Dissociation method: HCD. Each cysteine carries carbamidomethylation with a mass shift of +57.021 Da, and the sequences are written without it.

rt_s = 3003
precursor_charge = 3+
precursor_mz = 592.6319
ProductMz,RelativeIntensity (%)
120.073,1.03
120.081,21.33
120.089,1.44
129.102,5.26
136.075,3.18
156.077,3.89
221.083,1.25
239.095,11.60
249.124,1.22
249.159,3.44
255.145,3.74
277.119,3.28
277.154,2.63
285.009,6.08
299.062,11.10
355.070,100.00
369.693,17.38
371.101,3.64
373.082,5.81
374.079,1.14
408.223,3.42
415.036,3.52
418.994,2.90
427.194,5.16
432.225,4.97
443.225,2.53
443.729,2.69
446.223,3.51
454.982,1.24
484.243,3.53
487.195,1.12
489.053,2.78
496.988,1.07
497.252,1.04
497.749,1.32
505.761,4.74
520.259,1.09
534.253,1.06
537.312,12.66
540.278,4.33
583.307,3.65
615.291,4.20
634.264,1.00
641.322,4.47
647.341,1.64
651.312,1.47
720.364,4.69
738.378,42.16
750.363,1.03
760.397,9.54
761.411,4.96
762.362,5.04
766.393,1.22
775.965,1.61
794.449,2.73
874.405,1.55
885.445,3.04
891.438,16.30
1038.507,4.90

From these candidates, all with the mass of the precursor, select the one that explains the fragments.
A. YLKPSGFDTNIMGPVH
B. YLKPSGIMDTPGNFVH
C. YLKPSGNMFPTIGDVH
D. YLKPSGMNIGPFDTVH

Final answer: C, YLKPSGNMFPTIGDVH. Looking at matched b and y ions, we get 4 for A, 4 for B, 15 for C and 8 for D.

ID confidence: confident, 99%
Identified fragments: immonium F = 120.08, immonium Y = 136.08, y1 = 156.08, a2 = 249.16, y2 = 255.15, b2 = 277.15, y7 2+ = 369.69, y4 = 427.19, y8 2+ = 443.23, y8 2+ 13C = 443.73, b8 2+ = 446.22, int(PTIGD) = 484.24, int(PSGNM) = 487.20, y5 = 540.28, int(PTIGDV) = 583.31, int(PSGNMF) = 634.26, y6 = 641.32, y7-H2O = 720.36, y7 = 738.38, y14 2+ = 750.36, b7 = 760.40, b8-NH3 = 874.41, y8 = 885.45, b8 = 891.44, b9 = 1038.51